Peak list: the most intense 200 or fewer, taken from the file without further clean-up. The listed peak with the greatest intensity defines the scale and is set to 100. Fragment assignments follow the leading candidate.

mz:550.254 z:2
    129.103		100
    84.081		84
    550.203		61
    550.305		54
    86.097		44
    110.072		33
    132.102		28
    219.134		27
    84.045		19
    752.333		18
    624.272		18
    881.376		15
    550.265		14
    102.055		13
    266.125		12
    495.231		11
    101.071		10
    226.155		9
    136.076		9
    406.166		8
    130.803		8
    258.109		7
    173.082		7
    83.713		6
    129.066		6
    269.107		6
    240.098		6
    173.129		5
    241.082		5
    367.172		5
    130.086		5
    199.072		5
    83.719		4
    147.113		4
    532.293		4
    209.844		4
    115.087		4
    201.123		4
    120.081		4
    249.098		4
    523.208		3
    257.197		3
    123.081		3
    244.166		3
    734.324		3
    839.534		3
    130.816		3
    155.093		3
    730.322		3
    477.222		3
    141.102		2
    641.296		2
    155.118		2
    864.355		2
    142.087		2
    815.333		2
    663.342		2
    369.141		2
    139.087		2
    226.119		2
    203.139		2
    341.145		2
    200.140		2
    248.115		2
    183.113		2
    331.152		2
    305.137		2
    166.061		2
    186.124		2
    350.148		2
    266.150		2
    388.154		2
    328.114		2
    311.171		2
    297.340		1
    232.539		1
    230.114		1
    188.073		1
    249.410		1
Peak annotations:
132.102: y1
219.134: y2
266.125: b2
367.172: b3
495.231: b4
624.272: b5
752.333: b6
881.376: b7
201.123: y2-H2O
249.098: b2-NH3
350.148: b3-NH3
477.222: b4-H2O
734.324: b6-H2O
864.355: b7-NH3
84.045: imm(E-H2O)
86.097: imm(L/I)
101.071: imm(Q)
102.055: imm(E)
110.072: imm(H)
Likeliest peptide: HQTQEQESL
Probability correct: 0.99
Chemical formula: C44H70N14O19 | Calculated mass: 1098.4942 Da | Intensity explained: 35% | Source protein: Microtubule-associated protein 1A (MAP1A, P78559) | Residues: 1576-1584 | Neutral mass: 1098.493 Da

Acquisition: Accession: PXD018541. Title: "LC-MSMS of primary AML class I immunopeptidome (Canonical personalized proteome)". The origin of the sample is Homo sapiens. Prep note: protease digestion skipped. Instrument | Q Exactive HF.